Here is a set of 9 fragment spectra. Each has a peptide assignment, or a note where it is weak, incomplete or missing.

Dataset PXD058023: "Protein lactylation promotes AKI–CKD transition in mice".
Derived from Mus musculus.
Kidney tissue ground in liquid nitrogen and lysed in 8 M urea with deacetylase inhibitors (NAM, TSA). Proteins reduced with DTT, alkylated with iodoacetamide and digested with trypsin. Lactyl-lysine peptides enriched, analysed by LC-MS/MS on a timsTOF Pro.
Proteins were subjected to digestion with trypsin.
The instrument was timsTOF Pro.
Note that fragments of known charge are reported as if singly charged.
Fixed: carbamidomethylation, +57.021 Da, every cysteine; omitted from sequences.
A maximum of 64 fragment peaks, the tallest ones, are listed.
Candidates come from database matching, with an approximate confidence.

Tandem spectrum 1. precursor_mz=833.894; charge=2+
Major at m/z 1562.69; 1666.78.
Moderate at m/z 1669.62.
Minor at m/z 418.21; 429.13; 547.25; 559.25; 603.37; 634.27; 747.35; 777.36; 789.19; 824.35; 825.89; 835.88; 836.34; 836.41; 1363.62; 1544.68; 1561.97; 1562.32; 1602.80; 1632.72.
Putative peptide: LQGEMM(ox)K(hib)LSEENR
Match confidence: 35%
Peak annotations:
y3 418.21
y4 547.25
y5 634.27
y6 747.35
y12++ 777.36
b5 559.25

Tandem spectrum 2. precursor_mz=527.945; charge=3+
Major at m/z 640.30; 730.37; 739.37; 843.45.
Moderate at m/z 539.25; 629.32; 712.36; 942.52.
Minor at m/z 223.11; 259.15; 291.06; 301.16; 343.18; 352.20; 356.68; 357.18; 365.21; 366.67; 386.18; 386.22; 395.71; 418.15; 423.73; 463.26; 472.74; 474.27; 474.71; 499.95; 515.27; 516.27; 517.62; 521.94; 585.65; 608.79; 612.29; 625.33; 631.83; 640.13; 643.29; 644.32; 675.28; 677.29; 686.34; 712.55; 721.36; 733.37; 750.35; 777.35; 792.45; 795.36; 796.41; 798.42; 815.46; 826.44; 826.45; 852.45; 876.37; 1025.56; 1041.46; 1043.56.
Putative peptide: KGEK(lac)NTIVTSYNR
Match confidence: 45%
Lower-ranked matches: K(lac)GEKNTIVTSYNR, 25%
The peaks do not settle the modification site.
Peak annotations for the leading candidate:
y4 539.25
y5 640.30
y6 739.37
y7 852.45
b5 629.32
b6 730.37
b7 843.45
b8 942.52
b9 1043.56
y6-H2O 721.36
y10-H2O++ 625.33
b5-NH3 612.29
b6-H2O 712.36
b6-H2O++ 356.68
b9-H2O 1025.56
a7 815.46
prec-H2O+++ 521.94

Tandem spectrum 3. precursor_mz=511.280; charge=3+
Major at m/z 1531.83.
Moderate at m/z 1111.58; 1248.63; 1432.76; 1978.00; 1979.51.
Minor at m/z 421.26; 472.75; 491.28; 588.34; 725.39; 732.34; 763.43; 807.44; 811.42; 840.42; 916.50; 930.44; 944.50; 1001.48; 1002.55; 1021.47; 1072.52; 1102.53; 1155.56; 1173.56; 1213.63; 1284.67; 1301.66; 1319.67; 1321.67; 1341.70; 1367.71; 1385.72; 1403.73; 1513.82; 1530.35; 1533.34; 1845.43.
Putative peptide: VIAHGK(hib)DHPTAATK
Match confidence: 85%
Peak annotations:
y5 491.28
y6 588.34
y7 725.39
y8 840.42
y10 1111.58
y11 1248.63
y12 1319.67
y13 1432.76
b4 421.26
b7 807.44
b8 944.50
b8++ 472.75
b11 1213.63
b12 1284.67
b13 1385.72
y12-H2O 1301.66
b13-H2O 1367.71
a8 916.50
prec 1531.83

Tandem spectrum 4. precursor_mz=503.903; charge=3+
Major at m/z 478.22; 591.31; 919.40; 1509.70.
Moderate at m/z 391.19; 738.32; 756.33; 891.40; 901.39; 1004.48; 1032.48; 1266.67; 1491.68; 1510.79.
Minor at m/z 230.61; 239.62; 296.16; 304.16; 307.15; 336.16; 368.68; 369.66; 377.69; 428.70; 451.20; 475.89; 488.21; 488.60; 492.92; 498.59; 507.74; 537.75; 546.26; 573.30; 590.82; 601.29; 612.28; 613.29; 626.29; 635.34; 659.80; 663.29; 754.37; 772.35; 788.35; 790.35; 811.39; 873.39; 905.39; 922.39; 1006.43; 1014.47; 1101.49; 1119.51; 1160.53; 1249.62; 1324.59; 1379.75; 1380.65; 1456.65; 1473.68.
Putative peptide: EMHK(hib)SGYLSSER
Match confidence: 90%
Peak annotations:
y2 304.16
y3 391.19
y4 478.22
y4++ 239.62
y5 591.31
y5++ 296.16
y6 754.37
y6++ 377.69
y7 811.39
y10 1249.62
y11 1380.65
b4 612.28
b6 756.33
b7 919.40
b8 1032.48
b9 1119.51
y4-H2O++ 230.61
y5-H2O 573.30
y6-H2O++ 368.68
b6-H2O 738.32
b6-H2O++ 369.66
b7-H2O 901.39
b7-H2O++ 451.20
b8-H2O 1014.47
b8-H2O++ 507.74
b9-H2O 1101.49
a7 891.40
a8 1004.48
prec 1509.70

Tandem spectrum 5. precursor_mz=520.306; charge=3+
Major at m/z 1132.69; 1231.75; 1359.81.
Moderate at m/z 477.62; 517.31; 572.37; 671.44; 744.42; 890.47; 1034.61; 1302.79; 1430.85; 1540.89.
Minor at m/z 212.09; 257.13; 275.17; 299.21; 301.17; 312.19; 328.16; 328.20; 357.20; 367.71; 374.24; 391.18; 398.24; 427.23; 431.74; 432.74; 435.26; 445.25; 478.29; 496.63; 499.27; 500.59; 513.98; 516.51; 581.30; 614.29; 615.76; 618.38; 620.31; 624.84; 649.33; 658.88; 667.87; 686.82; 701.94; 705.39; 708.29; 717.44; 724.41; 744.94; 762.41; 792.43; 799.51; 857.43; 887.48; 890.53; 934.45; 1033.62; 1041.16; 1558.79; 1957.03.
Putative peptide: AGAGAVVPK(hib)LSHLPR
Match confidence: 85%
Peak annotations:
y8 1033.62
y8++ 517.31
y9 1132.69
y10 1231.75
y11 1302.79
y12 1359.81
y13 1430.85
y13+++ 477.62
y14+++ 496.63
b4 257.13
b5 328.16
b6 427.23
internal PK(hib) 312.19

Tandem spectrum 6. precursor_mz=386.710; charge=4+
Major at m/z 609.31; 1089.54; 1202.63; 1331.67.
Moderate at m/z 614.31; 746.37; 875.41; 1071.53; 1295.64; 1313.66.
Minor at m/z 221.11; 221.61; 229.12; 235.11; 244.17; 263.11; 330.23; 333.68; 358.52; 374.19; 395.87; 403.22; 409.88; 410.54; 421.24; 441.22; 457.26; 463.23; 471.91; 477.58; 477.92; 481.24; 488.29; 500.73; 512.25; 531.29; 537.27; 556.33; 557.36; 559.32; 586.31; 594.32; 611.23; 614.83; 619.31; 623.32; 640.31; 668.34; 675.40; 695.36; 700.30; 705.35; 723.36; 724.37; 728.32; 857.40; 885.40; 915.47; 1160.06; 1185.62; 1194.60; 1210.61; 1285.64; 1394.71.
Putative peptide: LVELK(hib)EHPAHER
Match confidence: 90%
Peak annotations:
y3 441.22
y3++ 221.11
y4 512.25
y5 609.31
y6 746.37
y7 875.41
y8 1089.54
y9 1202.63
y10 1331.67
y11+++ 477.58
y7-H2O 857.40
y8-H2O 1071.53
y10-H2O 1313.66
internal VE 229.12
internal ELK(hib) 457.26
internal K(hib)EH-H2O 463.23
internal K(hib)EH 481.24
internal ELK(hib)E 586.31
internal LK(hib)EH 594.32

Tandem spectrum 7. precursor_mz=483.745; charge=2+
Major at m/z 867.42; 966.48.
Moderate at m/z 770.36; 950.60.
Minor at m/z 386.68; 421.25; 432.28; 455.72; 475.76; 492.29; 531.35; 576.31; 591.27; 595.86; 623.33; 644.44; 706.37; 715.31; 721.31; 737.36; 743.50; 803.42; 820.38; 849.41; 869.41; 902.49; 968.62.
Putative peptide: VPM(ox)MK(hib)MK
Match confidence: 75%
Lower-ranked matches: VPMM(ox)K(hib)MK, 10%
The peaks do not settle the modification site.
Peak annotations for the leading candidate:
y3 492.29
y4 623.33
y5 770.36
y6 867.42
b6 820.38
y6-CH4SO 803.42
prec 966.48
internal PM(ox)MK(hib)M 721.31

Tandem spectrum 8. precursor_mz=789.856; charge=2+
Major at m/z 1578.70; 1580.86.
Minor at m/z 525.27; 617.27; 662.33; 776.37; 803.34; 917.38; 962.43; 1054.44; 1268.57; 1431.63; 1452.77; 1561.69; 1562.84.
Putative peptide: FYK(hib)HNADFCYK
Match confidence: 40%
Peak annotations:
y4 617.27
y6 803.34
y7 917.38
y8 1054.44
y9 1268.57
y10 1431.63
b3 525.27
b4 662.33
b5 776.37
b7 962.43
prec 1578.70

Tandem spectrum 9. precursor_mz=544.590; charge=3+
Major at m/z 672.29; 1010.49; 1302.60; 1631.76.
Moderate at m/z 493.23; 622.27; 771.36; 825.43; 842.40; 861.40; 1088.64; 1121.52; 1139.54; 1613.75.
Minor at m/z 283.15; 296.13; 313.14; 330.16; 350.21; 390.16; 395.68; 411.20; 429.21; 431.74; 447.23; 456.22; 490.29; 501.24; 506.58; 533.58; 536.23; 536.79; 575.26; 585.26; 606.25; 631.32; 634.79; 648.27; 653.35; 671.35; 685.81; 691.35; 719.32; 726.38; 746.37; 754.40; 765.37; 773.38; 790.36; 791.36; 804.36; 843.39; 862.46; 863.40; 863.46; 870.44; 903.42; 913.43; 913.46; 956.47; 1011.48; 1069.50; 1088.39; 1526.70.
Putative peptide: DK(hib)YEPAAVSEHGDK
Match confidence: 75%
Peak annotations:
y4 456.22
y5 585.26
y6 672.29
y7 771.36
y8 842.40
y9 913.43
y10 1010.49
y11 1139.54
y12 1302.60
b2 330.16
b3 493.23
b4 622.27
b5 719.32
b6 790.36
b6++ 395.68
b7 861.40
b12++ 685.81
y11-H2O 1121.52
b2-NH3 313.14
b7-H2O 843.39
prec 1631.76